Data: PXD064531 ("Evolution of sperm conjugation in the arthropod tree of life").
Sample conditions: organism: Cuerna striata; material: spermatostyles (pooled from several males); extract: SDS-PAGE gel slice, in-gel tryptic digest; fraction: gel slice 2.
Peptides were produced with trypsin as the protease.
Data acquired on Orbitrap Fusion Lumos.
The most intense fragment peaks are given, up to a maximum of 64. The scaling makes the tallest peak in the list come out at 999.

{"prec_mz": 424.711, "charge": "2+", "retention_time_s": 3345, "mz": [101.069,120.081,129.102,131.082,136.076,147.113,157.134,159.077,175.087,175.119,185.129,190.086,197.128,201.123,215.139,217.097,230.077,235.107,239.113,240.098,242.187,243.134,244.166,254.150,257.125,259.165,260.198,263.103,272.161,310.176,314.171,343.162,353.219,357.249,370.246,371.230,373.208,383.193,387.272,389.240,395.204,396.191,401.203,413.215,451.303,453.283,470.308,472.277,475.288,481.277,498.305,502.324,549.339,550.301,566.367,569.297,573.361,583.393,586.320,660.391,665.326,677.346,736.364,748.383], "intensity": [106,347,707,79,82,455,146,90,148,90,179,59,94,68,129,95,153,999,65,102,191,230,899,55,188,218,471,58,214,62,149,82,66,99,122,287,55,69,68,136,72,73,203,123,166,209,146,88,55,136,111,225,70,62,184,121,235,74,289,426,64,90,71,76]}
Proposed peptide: DFNDLPK 98%
Monoisotopic mass: 847.4076 Da; Order not fixed by the main ion series: D1-F2
Matched peaks: y1 (147.11) | y2 (244.17) | y3 (357.25) | y4 (472.28) | y5 (586.32) | b2 (263.10) | y1-18 (129.10) | y5-17 (569.30) | a2 (235.11) | NDL internal (343.16) | imm. F (120.08)
Likely co-fragmented peptide: LKQQISALELK (3+), giving b2 (242.19) | y2 (260.20) | b3 (370.25) | y3 (389.24) | b4 (498.31) | y4 (502.32) | y5 (573.36) | y6 (660.39)